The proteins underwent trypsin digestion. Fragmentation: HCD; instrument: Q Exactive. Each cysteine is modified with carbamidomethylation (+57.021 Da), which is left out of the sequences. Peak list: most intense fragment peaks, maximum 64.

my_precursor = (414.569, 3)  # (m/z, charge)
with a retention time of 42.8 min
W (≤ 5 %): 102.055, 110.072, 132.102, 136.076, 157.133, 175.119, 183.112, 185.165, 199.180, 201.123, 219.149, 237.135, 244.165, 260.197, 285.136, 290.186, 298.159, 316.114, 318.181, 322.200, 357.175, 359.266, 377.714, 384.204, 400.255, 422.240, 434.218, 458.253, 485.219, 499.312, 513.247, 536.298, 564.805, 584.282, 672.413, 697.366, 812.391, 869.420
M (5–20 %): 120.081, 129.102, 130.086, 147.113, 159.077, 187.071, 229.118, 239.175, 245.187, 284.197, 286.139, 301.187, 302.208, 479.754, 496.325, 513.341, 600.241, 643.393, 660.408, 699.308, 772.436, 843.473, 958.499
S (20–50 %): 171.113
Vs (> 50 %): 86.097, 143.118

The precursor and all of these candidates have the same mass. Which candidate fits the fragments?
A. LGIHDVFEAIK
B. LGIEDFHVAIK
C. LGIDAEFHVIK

The answer is C, LGIDAEFHVIK. Matched b and y ion counts: 9 for A, 9 for B and 15 for C.

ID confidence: very strong, 99%
Ions assigned: L/I immonium = 86.10 | a2 = 143.12 | b2 = 171.11 | y8 = 958.50 | b3 = 284.20 | y1 = 147.11 | F immonium = 120.08 | int GID = 286.14 | y5 = 643.39 | y8++ = 479.75 | y7 = 843.47 | int DA-CO = 159.08 | y1-H2O = 129.10 | y6 = 772.44 | y1-NH3 = 130.09 | int ID = 229.12 | y4 = 496.33 | int DA = 187.07 | H immonium = 110.07 | int ID-CO = 201.12 | y7++ = 422.24 | y2 = 260.20 | y3 = 359.27 | int FHV = 384.20 | y10++ = 564.81 | int HV = 237.14 | y6-H2O++ = 377.71 | int FH = 285.14 | int EFHV = 513.25 | int DAE = 316.11 | E immonium = 102.06 | y5++ = 322.20 | int GIDA = 357.18 | y9++ = 536.30